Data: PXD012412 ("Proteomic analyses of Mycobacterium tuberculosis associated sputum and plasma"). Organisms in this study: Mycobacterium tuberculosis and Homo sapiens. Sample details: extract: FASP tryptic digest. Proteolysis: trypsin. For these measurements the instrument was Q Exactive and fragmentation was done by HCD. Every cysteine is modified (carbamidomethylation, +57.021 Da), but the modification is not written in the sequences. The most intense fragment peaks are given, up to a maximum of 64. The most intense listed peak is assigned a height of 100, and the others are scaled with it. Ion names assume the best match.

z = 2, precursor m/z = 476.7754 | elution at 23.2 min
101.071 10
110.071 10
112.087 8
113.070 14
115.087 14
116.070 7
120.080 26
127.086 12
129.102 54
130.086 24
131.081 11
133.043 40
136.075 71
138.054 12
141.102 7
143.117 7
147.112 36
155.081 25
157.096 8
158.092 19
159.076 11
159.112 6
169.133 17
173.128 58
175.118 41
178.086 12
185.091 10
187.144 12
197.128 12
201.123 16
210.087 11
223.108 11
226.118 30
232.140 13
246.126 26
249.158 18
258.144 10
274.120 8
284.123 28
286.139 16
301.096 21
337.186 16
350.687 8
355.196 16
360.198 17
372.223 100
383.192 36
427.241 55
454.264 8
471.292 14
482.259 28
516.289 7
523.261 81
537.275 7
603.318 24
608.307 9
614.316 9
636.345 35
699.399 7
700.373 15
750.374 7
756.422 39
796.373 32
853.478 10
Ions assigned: none
Top candidate: unidentified
Observed mass: 951.536 Da